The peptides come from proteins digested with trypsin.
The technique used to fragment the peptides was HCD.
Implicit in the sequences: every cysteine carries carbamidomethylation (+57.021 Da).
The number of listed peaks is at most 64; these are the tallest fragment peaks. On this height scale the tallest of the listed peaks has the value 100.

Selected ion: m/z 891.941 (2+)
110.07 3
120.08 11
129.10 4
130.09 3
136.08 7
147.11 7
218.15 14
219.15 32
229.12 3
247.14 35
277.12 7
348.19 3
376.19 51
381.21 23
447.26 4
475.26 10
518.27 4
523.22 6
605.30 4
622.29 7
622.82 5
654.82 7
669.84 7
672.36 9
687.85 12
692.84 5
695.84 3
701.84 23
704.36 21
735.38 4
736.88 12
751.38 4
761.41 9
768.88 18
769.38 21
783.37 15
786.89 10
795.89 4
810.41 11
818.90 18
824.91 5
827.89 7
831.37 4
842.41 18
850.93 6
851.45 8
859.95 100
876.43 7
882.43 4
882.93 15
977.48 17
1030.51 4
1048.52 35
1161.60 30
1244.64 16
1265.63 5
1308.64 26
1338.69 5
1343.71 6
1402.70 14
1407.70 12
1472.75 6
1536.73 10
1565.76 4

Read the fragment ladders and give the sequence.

Taking the precursor at m/z 891.941 with its charge of 2+, we get a neutral mass of 1781.867 Da.

We read the y series from the C-terminus, starting from water plus a proton (19.018):
y1 147.11: +128.09 = K
y2 218.15: +71.04 = A
y3 381.21: +163.06 = Y
y4 518.27: +137.06 = H
y5 605.30: +87.03 = S
y6 761.41: +156.11 = R
y7 876.43: +115.02 = D
y8 977.48: +101.05 = T
y9 1048.52: +71.04 = A
y10 1161.60: +113.08 = L/I
y11 1308.64: +147.04 = M(+15.99)
y12 1407.70: +99.06 = V
y13 1536.73: +129.03 = E
What remains between the final y ion and the whole peptide (MH+)? 246.14 = a mass that would fit F + V

The b-ion series, read from the N-terminus, with a start of 1.007 (one proton):
b2 247.14: +246.13 = a mass that would fit F + V
b3 376.19: +129.05 = E
b4 475.26: +99.07 = V
b5 622.29: +147.03 = M(+15.99)
b6 735.38: +113.09 = L/I
b 1265.63: +530.25 = residues not identified by this step
b 1402.70: +137.07 = H
b 1565.76: +163.06 = Y
Remainder from the last b ion to MH+ minus water: 199.10 = a mass that would fit A + Q

Sequence with mass gaps: [246.13 Da]EVM(+15.99)LATDRSHYAK. L = Leu or Ile.

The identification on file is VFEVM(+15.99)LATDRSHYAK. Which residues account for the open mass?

- VF: calculated 246.137, observed 246.13
The whole peptide comes to 1781.877 Da, against 1781.867 measured.

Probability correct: 0.99
Explained peaks: 147.11 (y1), 218.15 (y2), 381.21 (y3), 518.27 (y4), 605.30 (y5), 761.41 (y6), 876.43 (y7), 977.48 (y8), 1048.52 (y9), 1161.60 (y10), 1308.64 (y11), 654.82 (y11(2+)), 1407.70 (y12), 704.36 (y12(2+)), 1536.73 (y13), 768.88 (y13(2+)), 842.41 (y14(2+)), 247.14 (b2), 376.19 (b3), 475.26 (b4), 622.29 (b5), 735.38 (b6), 1265.63 (b11), 1402.70 (b12), 701.84 (b12(2+)), 1565.76 (b13), 783.37 (b13(2+)), 818.90 (b14(2+)), 129.10 (y1-18), 130.09 (y1-17), 1030.51 (y9-18), 1244.64 (y11-64), 622.82 (y11-64(2+)), 1343.71 (y12-64), 672.36 (y12-64(2+)), 695.84 (y12-17(2+)), 1472.75 (y13-64), 736.88 (y13-64(2+)), 810.41 (y14-64(2+)), 1338.69 (b12-64), 692.84 (b12-18(2+)), 219.15 (a2), 348.19 (a3), 447.26 (a4), 859.95 (precursor-64(2+)), 882.93 (precursor-18(2+)), 229.12 (int. EV), 277.12 (int. FE), 523.22 (int. FEVM(+15.99)), 110.07 (immonium H), 120.08 (immonium F), 136.08 (immonium Y), 769.38 (y13(2+)+i)